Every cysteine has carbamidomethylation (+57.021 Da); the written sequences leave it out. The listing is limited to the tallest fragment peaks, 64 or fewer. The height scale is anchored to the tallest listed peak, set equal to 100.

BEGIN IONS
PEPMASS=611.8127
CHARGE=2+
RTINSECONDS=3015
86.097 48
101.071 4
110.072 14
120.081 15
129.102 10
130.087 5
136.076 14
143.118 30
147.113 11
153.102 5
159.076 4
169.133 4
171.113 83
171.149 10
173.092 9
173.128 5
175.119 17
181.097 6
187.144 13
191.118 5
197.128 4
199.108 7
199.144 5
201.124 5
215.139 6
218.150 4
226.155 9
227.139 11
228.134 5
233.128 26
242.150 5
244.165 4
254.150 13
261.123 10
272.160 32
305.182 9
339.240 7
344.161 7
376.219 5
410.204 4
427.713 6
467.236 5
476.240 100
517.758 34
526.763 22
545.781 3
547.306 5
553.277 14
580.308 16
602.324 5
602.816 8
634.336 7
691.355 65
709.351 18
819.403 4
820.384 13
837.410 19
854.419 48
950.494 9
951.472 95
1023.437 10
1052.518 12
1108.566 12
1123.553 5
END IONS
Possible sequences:
- VATPYGSCVLR (prob. 99%)
Formula: C53H87N15O16S; Precursor error: -5.5 ppm; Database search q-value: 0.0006; Precursor neutral mass: 1221.611 Da; Order not fixed by the main ion series: C8-L10
Peak labels:
m/z 175.119: y1 +R
m/z 547.306: y4 +CVL
m/z 634.336: y5 +S
m/z 691.355: y6 +G
m/z 854.419: y7 +Y
m/z 427.713: y7++
m/z 951.472: y8 +P
m/z 476.240: y8++
m/z 1052.518: y9 +T
m/z 526.763: y9++
m/z 1123.553: y10 +A
m/z 171.113: b2 +VA
m/z 272.160: b3 +T
m/z 467.236: y8-H2O++
m/z 517.758: y9-H2O++
m/z 553.277: y10-H2O++
m/z 153.102: b2-H2O
m/z 254.150: b3-H2O
m/z 143.118: a2
m/z 244.165: a3
m/z 602.816: precursor-H2O++
m/z 173.092: internal AT
m/z 181.097: internal TP-H2O
m/z 199.108: internal TP
m/z 233.128: internal PY-CO
m/z 261.123: internal PY
m/z 86.097: immonium L/I
m/z 136.076: immonium Y

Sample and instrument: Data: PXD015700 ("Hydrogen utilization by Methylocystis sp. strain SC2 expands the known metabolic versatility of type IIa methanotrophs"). The sample analysed here came from Methylocystis hydrogenophila. The study tests whether the type IIa methanotroph Methylocystis sp. strain SC2 can use hydrogen together with methane to raise biomass and protein yield. Cultures were grown at different CH4/O2 ratios with or without added H2, and their proteomes were compared by label-free proteomics. Recorded for this sample: strain: SC2; material: cells. The digestion used trypsin. Mass spectrometer used: Q Exactive.